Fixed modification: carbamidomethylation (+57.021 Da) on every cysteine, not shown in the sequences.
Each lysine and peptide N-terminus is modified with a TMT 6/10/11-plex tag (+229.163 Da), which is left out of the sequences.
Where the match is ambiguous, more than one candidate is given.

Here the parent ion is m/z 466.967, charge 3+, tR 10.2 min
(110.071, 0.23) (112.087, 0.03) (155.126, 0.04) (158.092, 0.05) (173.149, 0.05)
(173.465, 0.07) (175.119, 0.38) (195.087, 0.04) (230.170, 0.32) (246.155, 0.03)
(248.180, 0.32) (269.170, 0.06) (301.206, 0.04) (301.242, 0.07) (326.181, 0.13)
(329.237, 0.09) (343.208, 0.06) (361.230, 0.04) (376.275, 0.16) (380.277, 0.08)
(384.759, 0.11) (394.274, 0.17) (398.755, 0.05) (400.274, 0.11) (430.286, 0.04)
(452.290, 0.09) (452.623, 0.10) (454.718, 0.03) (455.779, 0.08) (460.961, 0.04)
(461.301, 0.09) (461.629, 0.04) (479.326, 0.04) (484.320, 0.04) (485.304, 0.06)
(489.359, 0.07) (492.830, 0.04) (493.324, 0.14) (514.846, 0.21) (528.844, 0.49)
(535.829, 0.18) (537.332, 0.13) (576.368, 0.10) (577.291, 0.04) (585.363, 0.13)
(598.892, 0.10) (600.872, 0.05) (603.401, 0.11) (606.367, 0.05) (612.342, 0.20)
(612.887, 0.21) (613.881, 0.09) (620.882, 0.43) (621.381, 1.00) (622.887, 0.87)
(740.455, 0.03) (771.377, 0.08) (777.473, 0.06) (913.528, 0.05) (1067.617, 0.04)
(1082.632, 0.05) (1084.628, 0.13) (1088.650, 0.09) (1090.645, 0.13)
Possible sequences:
#1 VTKPTAPAR | 99%
Calculated mass: 1397.8760 Da
Explained intensity: 31%
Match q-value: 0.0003
Source protein: Uncharacterized protein (CTHT_0022800, G0S4H1)
Protein positions: 39-47
Protein's organism: Chaetomium thermophilum
Interpreted peaks: 175.12: y1, 246.16: y2, 343.21: y3, 612.34: y6, 485.30: y7++, 535.83: y8++, 329.24: b1, 430.29: b2, 394.27: b3++, 493.32: b5++, 528.84: b6++, 612.89: b8++, 158.09: y1-NH3, 326.18: y3-NH3, 484.32: b5-H2O++, 301.24: a1, 460.96: precursor-H2O+++, 112.09: R-NH3 immonium, 230.17: tag ion

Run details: The sample was prepared from Thermochaetoides thermophila. The sample: strain: CGMCC 3.17990; material: mycelium; medium: CCM medium; time: 3 days growth; temperature: 30, 50 and 55 °C mixed in one TMT set; fraction: 17. Digestion: trypsin. Setup: Q Exactive Plus, HCD.